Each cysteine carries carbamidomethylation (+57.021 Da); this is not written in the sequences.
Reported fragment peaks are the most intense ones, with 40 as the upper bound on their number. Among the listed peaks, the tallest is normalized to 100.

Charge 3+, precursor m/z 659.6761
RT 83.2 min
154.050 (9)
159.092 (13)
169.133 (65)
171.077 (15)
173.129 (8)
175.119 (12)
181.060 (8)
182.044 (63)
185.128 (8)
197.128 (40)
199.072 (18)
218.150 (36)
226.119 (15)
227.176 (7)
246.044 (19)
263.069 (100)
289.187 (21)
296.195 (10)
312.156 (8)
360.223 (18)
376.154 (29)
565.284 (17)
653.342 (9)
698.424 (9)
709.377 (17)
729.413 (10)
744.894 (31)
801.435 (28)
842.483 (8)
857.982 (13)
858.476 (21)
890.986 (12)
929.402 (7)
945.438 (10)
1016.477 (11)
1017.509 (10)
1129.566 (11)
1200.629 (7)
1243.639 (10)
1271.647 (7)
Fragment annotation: 218.150 is y2; 289.187 is y3; 360.223 is y4; 698.424 is y7; 709.377 is y13^2+; 744.894 is y14^2+; 801.435 is y15^2+; 857.982 is y16^2+; 263.069 is b2; 376.154 is b3; 1243.639 is y11-18; 199.072 is b2-64; 312.156 is b3-64; 185.128 is int. LA; 226.119 is int. PQ; 227.176 is int. LL; 858.476 is y16^2+ 13C
Best match: DM[Oxidation]LLAVGDRYEPQIAAAK
Assignment confidence: very likely
Mods: oxidation on M2
Chemical formula: C86H141N23O28S
Cleavages seen: 8 of 17
Source protein: NADH-quinone oxidoreductase subunit I (nuoI, Q1LPV5)
Residues: 139-156
Protein's organism: Cupriavidus metallidurans
Neutral mass: 1976.006 Da

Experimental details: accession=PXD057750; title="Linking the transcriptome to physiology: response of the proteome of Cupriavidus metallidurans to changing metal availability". The specimen is from Cupriavidus metallidurans CH34. Recorded for this sample: medium: Tris-buffered mineral salt medium with sodium gluconate. Enzymatic digestion was performed using trypsin. Instrument = Orbitrap Exploris 480; fragmentation = HCD.